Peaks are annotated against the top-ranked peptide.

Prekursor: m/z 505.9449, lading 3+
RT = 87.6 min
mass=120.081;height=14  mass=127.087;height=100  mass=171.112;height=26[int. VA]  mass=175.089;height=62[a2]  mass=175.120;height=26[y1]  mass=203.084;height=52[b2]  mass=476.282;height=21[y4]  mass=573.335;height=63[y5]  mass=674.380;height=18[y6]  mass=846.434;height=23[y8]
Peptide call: AMVAALLGDTPSTLR
Reliability: 90%
Modifications: none
Elemental formula: C65H114N18O21S
Calculated mass: 1514.8127 Da
Precursor error: +0.1 ppm
Intensity explained: 72%
Precursor neutral mass: 1514.813 Da

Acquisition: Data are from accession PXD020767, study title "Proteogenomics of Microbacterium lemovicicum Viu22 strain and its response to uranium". Organism of origin: Microbacterium sp. LEw-1055. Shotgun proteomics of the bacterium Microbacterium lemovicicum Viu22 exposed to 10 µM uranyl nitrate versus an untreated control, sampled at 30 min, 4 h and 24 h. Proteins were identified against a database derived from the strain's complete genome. Sample details: strain: Viu22. Proteolysis was carried out with trypsin. Instrument: Q Exactive HF.